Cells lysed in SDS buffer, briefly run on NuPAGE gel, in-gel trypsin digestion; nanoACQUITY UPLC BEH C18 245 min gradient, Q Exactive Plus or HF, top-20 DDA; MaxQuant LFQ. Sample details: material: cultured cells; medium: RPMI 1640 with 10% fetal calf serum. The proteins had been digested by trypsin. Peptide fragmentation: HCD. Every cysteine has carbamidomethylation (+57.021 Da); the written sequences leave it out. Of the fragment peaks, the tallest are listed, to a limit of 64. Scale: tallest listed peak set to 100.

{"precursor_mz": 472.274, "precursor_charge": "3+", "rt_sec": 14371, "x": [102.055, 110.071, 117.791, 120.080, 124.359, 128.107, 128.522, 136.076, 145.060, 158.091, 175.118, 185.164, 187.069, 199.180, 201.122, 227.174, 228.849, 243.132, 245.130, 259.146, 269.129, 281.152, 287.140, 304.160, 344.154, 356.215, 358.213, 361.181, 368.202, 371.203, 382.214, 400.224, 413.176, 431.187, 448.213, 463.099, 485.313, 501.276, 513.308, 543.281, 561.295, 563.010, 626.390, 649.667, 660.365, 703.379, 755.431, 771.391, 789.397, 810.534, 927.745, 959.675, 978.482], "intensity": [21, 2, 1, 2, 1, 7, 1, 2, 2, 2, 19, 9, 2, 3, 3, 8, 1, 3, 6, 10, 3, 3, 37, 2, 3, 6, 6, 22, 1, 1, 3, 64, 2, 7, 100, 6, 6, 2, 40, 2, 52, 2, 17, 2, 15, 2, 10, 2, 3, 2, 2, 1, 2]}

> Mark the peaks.
102.06 imm. E | 128.11 a1+ | 145.06 internal SG | 158.09 y1-NH3+ | 175.12 y1+ | 187.07 internal GE | 199.18 internal LL-CO | 201.12 internal IS | 227.17 internal LL | 243.13 internal LE | 245.13 internal ML | 259.15 a2+ | 269.13 b2-H2O+ | 281.15 y5++ | 287.14 b2+ | 304.16 y2+ | 344.15 y3-NH3+ | 356.22 internal LLE | 358.21 internal MLL | 361.18 y3+ | 382.21 b3-H2O+ | 400.22 b3+ | 431.19 y4-NH3+ | 448.21 y4+ | 485.31 a4+ | 513.31 b4+ | 543.28 y5-H2O+ | 561.30 y5+ | 626.39 b5+ | 660.37 y6+ | 755.43 b6+ | 771.39 y7-H2O+

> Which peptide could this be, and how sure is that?
(ac)-LMLLLEVISGER
Assignment confidence: fairly high, 90%

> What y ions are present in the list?
y1, y2, y3, y4, y5 and y6.